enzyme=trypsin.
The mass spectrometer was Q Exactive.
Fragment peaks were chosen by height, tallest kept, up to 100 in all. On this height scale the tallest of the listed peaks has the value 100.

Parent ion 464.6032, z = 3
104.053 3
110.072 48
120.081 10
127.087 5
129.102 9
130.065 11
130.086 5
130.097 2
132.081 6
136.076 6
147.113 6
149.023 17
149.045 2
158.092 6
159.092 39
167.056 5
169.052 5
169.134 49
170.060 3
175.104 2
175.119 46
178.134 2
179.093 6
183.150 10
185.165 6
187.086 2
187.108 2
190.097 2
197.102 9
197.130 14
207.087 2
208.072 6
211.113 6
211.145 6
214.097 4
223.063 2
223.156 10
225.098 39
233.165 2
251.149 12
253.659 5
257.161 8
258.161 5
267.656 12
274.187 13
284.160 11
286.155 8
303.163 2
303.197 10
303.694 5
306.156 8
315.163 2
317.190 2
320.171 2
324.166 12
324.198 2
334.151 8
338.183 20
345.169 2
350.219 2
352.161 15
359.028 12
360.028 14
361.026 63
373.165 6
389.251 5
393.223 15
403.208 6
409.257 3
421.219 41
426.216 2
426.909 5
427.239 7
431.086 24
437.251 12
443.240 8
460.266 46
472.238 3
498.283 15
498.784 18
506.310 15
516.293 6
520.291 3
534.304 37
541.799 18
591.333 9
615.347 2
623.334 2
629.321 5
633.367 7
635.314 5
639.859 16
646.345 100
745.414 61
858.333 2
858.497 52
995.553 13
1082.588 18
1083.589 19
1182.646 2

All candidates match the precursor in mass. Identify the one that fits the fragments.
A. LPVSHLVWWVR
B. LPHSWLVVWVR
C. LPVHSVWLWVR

Answer: A (LPVSHLVWWVR).

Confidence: very high, 99%
Fragment annotation: 175.119 [y1] | 274.187 [y2] | 460.266 [y3] | 646.345 [y4] | 745.414 [y5] | 858.497 [y6] | 995.553 [y7] | 498.283 [y7(2+)] | 1082.588 [y8] | 541.799 [y8(2+)] | 591.333 [y9(2+)] | 639.859 [y10(2+)] | 426.909 [y10(3+)] | 211.145 [b2] | 534.304 [b5] | 267.656 [b5(2+)] | 324.198 [b6(2+)] | 158.092 [y1-NH3] | 257.161 [y2-NH3] | 443.240 [y3-NH3] | 629.321 [y4-NH3] | 315.163 [y4-NH3(2+)] | 516.293 [b5-H2O] | 183.150 [a2] | 506.310 [a5] | 169.134 [PV-CO internal] | 187.108 [VS internal] | 197.102 [SH-CO internal] | 197.130 [PV internal] | 207.087 [SH-H2O internal] | 223.156 [HL-CO internal] | 225.098 [SH internal] | 251.149 [HL internal] | 258.161 [VW-CO internal] | 284.160 [PVS internal] | 286.155 [VW internal] | 306.156 [VSH-H2O internal] | 320.171 [SHL-H2O internal] | 324.166 [VSH internal] | 338.183 [SHL internal] | 345.169 [WW-CO internal] | 350.219 [HLV internal] | 373.165 [WW internal] | 421.219 [PVSH internal] | 437.251 [VSHL internal] | 472.238 [VWW internal] | 110.072 [imm(H)] | 159.092 [imm(W)] | 427.239 [y10(3+) isotope] | 498.784 [y7(2+) isotope] | 1083.589 [y8 isotope]